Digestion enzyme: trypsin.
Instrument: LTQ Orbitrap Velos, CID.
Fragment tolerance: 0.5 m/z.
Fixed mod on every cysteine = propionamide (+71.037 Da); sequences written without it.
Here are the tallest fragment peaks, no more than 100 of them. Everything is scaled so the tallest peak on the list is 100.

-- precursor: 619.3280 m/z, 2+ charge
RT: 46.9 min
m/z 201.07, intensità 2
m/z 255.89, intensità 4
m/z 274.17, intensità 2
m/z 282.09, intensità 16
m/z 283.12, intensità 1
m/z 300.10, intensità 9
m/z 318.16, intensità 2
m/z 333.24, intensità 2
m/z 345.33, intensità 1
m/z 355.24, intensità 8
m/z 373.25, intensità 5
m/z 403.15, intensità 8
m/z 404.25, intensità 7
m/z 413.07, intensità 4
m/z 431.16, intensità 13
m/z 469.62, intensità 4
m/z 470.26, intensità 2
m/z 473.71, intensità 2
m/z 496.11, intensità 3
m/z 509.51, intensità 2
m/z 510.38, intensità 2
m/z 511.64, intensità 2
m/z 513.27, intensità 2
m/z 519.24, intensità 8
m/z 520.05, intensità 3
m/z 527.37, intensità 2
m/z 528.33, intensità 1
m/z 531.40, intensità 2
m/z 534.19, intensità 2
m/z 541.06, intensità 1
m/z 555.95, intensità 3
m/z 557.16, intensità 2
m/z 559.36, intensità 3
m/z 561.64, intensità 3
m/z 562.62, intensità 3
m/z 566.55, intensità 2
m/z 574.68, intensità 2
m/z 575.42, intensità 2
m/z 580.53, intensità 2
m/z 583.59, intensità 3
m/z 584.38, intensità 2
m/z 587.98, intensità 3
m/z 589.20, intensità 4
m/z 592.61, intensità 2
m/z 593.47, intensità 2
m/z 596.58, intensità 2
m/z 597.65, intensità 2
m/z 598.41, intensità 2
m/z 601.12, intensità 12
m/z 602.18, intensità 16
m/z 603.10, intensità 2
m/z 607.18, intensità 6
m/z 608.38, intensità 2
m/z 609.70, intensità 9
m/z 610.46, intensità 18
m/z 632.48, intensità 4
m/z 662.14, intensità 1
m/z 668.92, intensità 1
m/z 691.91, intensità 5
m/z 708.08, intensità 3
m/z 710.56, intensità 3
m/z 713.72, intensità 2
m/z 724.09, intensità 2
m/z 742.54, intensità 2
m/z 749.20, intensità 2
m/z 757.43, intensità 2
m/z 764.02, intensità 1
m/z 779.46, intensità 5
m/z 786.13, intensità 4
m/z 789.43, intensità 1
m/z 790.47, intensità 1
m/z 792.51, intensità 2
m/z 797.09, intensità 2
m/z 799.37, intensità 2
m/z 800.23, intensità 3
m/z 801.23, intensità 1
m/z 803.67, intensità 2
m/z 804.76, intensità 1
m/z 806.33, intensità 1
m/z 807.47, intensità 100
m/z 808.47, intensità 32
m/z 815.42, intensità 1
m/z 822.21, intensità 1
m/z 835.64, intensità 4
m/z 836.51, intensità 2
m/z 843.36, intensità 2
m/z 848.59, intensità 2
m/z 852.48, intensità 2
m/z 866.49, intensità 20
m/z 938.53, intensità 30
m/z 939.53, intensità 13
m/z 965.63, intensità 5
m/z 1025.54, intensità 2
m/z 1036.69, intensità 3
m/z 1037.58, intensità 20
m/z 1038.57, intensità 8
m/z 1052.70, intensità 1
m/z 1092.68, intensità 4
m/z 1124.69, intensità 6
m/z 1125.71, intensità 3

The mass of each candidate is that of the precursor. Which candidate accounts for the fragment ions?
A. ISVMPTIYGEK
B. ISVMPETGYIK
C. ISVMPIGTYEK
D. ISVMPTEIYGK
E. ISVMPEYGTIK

Pick A, ISVMPTIYGEK. The b and y ions that match come to 18 for A, 15 for B, 16 for C, 15 for D and 14 for E.

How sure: 0.99
Fragment assignments: 496.11 y(4), 710.56 y(6) +TI, 807.47 y(7) +P, 938.53 y(8) +M, 1037.58 y(9) +V, 1124.69 y(10) +S, 201.07 b(2) +IS, 300.10 b(3) +V, 431.16 b(4) +M, 282.09 b(3)-H2O, 403.15 a(4), 610.46 precursor-H2O++, 808.47 y(7) isotope, 939.53 y(8) isotope, 1038.57 y(9) isotope, 1125.71 y(10) isotope